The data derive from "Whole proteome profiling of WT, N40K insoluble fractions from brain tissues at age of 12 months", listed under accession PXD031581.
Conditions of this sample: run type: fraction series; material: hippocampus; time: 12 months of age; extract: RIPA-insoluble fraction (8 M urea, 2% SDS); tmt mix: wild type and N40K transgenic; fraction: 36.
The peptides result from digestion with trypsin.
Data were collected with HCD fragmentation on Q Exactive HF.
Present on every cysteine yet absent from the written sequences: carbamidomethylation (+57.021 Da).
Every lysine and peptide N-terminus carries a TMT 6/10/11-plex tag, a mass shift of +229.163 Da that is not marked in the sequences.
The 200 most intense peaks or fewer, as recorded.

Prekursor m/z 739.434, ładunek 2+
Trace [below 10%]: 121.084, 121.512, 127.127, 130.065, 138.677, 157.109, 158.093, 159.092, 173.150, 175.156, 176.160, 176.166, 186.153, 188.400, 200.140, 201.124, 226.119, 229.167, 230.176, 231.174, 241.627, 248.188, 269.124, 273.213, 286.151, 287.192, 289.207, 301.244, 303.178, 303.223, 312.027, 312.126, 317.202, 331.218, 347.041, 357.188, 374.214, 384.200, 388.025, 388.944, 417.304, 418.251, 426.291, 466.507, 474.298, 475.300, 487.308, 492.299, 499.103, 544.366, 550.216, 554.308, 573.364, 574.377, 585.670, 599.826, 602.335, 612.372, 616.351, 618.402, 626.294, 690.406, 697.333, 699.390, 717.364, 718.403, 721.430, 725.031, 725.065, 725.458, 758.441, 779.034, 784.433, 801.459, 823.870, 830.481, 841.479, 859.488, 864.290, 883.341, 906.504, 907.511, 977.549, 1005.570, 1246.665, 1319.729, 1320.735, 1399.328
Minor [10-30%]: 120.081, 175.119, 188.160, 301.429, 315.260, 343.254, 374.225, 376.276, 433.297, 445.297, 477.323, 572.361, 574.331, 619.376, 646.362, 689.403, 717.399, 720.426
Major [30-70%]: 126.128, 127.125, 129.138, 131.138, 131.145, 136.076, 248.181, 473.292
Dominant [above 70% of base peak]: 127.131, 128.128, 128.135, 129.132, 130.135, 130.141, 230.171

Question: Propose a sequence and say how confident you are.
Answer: SGVVWTWGK
Estimated probability: 0.99

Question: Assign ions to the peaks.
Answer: 376.276 (y1+) | 433.297 (y2+) | 619.376 (y3+) | 720.426 (y4+) | 906.504 (y5+) | 1005.570 (y6+) | 317.202 (b1+) | 374.225 (b2+) | 473.292 (b3+) | 572.361 (b4+) | 758.441 (b5+) | 859.488 (b6+) | 841.479 (b6-H2O+) | 289.207 (a1+) | 445.297 (a3+) | 544.366 (a4+) | 159.092 (imm. W) | 230.171 (whole tag) | 126.128 (reporter ion) | 127.125 (reporter ion) | 127.127 (reporter ion) | 127.131 (reporter ion) | 128.128 (reporter ion) | 128.135 (reporter ion) | 129.132 (reporter ion) | 129.138 (reporter ion) | 130.135 (reporter ion) | 130.141 (reporter ion) | 131.138 (reporter ion) | 131.145 (reporter ion) | 231.174 (whole tag iso1) | 474.298 (b3+ iso1) | 573.364 (b4+ iso1) | 721.430 (y4+ iso1) | 907.511 (y5+ iso1)

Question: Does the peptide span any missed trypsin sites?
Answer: None present.

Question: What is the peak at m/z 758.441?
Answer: The ion b5+ gives the peak at m/z 758.441; it corresponds to the first 5 residues (SGVVW), charge 1+.